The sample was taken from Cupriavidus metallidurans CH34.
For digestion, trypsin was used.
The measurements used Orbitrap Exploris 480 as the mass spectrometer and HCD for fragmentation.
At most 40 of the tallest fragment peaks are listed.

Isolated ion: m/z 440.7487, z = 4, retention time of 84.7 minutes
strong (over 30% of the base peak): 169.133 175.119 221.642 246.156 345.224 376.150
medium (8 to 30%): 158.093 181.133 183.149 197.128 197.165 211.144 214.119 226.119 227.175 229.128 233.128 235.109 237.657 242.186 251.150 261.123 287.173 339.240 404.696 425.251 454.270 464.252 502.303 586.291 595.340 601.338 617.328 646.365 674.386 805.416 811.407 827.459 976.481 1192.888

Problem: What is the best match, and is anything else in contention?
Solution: KLPYDPIKDFTPVAR (prob. 0.99)

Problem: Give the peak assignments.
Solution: 175.119 is y1 | 246.156 is y2 | 345.224 is y3 | 221.642 is y4^2+ | 805.416 is y7 | 242.186 is b2 | 339.240 is b3 | 502.303 is b4 | 617.328 is b5 | 827.459 is b7 | 158.093 is y1-NH3 | 229.128 is y2-NH3 | 425.251 is y4-NH3 | 169.133 is int. PV-CO | 183.149 is int. LP-CO | 197.128 is int. PV | 211.144 is int. LP | 233.128 is int. PY-CO | 261.123 is int. PY | 376.150 is int. PYD

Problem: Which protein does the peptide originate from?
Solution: Extra-cytoplasmic solute receptor (Bug) (bug, Q1LEV4), residues 112 to 126.

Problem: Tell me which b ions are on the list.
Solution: b2, b3, b4, b5 and b7.

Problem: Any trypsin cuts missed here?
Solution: Missed cleavage count: 2; located after K1 and K8.

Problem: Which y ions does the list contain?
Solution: y1, y2, y3, y4 and y7.